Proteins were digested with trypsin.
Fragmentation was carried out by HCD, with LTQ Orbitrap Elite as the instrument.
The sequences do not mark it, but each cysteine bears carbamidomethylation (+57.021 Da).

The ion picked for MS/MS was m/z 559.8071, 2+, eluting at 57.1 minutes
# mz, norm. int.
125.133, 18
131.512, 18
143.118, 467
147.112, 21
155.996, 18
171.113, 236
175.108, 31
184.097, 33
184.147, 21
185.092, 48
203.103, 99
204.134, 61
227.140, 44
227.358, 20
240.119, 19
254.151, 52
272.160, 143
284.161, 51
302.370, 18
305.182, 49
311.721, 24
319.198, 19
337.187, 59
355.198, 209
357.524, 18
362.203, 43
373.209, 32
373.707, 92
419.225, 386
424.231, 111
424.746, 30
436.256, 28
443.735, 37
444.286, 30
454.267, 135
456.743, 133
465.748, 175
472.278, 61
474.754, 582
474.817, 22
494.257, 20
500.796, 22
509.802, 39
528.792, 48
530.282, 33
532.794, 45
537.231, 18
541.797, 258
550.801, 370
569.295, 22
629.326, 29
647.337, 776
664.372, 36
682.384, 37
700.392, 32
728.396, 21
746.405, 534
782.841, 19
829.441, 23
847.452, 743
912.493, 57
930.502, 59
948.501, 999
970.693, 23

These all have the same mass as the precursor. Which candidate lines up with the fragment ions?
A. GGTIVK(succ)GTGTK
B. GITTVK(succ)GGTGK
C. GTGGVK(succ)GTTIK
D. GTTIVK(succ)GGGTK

GITTVK(succ)GGTGK, option B.

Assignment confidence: good
Ions assigned: 147.112 y1; 204.134 y2; 305.182 y3; 362.203 y4; 419.225 y5; 647.337 y6; 746.405 y7; 373.707 y7++; 847.452 y8; 424.231 y8++; 948.501 y9; 474.754 y9++; 171.113 b2; 272.160 b3; 373.209 b4; 472.278 b5; 700.392 b6; 629.326 y6-H2O; 728.396 y7-H2O; 829.441 y8-H2O; 465.748 y9-H2O++; 254.151 b3-H2O; 355.198 b4-H2O; 454.267 b5-H2O; 682.384 b6-H2O; 143.118 a2; 550.801 precursor-H2O++; 175.108 TT-CO internal; 185.092 TT-H2O internal; 203.103 TT internal; 530.282 TTVK(succ) internal